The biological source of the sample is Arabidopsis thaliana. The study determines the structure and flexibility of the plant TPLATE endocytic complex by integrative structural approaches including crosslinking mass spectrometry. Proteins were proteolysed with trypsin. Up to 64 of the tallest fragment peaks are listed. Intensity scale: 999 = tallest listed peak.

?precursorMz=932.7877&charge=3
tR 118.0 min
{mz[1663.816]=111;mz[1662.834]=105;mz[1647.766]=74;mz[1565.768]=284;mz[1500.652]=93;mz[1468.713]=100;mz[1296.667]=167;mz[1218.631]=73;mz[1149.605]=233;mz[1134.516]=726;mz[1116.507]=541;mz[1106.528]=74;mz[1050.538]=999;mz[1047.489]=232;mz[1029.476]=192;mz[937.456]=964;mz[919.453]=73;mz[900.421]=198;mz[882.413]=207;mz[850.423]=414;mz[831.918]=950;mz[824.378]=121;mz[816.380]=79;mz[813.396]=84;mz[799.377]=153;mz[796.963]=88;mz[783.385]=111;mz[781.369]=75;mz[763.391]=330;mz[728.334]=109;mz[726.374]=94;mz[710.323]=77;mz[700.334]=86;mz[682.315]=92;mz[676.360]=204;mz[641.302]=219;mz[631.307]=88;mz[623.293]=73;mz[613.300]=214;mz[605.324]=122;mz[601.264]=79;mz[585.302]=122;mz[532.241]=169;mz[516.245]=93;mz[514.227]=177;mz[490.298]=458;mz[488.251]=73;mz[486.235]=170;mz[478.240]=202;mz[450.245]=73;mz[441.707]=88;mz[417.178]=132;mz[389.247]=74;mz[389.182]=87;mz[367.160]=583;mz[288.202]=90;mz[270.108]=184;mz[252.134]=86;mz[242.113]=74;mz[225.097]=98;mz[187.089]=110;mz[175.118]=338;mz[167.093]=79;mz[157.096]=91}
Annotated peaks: 175.118 y1, 288.202 y2, 389.247 y3, 490.298 y4, 605.324 y5, 676.360 y6, 763.391 y7, 850.423 y8, 937.456 y9, 1050.538 y10, 1149.605 y11, 1296.667 y12, 1468.713 y14, 1565.768 y15, 783.385 y15(2+), 1662.834 y16, 831.918 y16(2+), 225.097 b2, 478.240 b5, 641.302 b6, 728.334 b7, 799.377 b8, 900.421 b9, 1047.489 b10, 1134.516 b11, 1500.652 b15, 824.378 b16(2+), 919.453 y9-H2O, 623.293 b6-H2O, 710.323 b7-H2O, 781.369 b8-H2O, 882.413 b9-H2O, 441.707 b9-H2O(2+), 1029.476 b10-H2O, 1116.507 b11-H2O, 450.245 a5, 700.334 a7, 1106.528 a11, 242.113 int. SGP, 252.134 int. PPG, 270.108 int. PGD, 367.160 int. PPGD, 417.178 int. PGDF, 514.227 int. PPGDF, 516.245 int. PGDFV, 613.300 int. PPGDFV
Call: HSGPVYSATFSPPGDFVLSSSADTTIR
Match confidence: 0.99
Other possibilities: none close
Elemental formula: C124H186N32O42
Bond coverage: 22 of 26
Observed mass: 2795.341 Da
Termini: one end was not made by the enzyme
Order taken from the database: H1-S2, G3-V5, G14-D15